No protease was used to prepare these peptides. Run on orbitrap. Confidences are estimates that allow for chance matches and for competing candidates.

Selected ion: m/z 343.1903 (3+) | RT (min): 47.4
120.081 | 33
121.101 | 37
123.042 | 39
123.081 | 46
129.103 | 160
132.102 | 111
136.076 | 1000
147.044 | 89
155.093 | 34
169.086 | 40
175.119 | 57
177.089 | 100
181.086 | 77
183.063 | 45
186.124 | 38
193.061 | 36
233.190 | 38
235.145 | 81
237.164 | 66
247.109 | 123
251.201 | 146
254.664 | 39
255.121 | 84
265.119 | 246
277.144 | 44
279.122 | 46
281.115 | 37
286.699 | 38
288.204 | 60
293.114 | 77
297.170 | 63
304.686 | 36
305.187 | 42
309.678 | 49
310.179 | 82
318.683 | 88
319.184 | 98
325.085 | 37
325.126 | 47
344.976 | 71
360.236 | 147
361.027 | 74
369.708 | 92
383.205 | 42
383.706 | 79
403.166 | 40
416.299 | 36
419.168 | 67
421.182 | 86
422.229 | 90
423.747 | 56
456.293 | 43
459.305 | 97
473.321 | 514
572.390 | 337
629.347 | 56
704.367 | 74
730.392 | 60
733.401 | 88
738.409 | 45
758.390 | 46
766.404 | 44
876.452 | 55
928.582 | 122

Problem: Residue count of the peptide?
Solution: Its length is 8 residues.

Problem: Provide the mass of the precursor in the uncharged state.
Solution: 1026.549 Da. Working: subtract the proton mass 1.00728 from the m/z, then multiply by 3.

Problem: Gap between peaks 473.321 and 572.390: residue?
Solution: They sit 99.069 apart, and that matches valine (V) (residue mass 99.068).

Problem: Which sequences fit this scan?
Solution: YEYVGKRI, firm

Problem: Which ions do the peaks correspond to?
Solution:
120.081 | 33 none
121.101 | 37 none
123.042 | 39 none
123.081 | 46 none
129.103 | 160 none
132.102 | 111 y1
136.076 | 1000 Imm-Y
147.044 | 89 none
155.093 | 34 none
169.086 | 40 none
175.119 | 57 none
177.089 | 100 none
181.086 | 77 none
183.063 | 45 none
186.124 | 38 internal GK
193.061 | 36 none
233.190 | 38 none
235.145 | 81 none
237.164 | 66 y4^2
247.109 | 123 none
251.201 | 146 none
254.664 | 39 none
255.121 | 84 none
265.119 | 246 a2
277.144 | 44 none
279.122 | 46 none
281.115 | 37 none
286.699 | 38 y5^2
288.204 | 60 y2
293.114 | 77 b2
297.170 | 63 none
304.686 | 36 none
305.187 | 42 none
309.678 | 49 none
310.179 | 82 none
318.683 | 88 none
319.184 | 98 none
325.085 | 37 none
325.126 | 47 none
344.976 | 71 none
360.236 | 147 none
361.027 | 74 none
369.708 | 92 none
383.205 | 42 none
383.706 | 79 none
403.166 | 40 none
416.299 | 36 y3
419.168 | 67 none
421.182 | 86 none
422.229 | 90 none
423.747 | 56 y7-18^2
456.293 | 43 y4-17
459.305 | 97 none
473.321 | 514 y4
572.390 | 337 y5
629.347 | 56 none
704.367 | 74 none
730.392 | 60 none
733.401 | 88 none
738.409 | 45 none
758.390 | 46 none
766.404 | 44 none
876.452 | 55 none
928.582 | 122 none

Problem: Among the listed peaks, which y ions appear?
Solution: y1, y2, y3, y4 and y5.

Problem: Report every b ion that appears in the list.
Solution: b2.

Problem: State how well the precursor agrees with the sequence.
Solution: That is an error of -0.7 ppm, since the calculated m/z is 343.1906.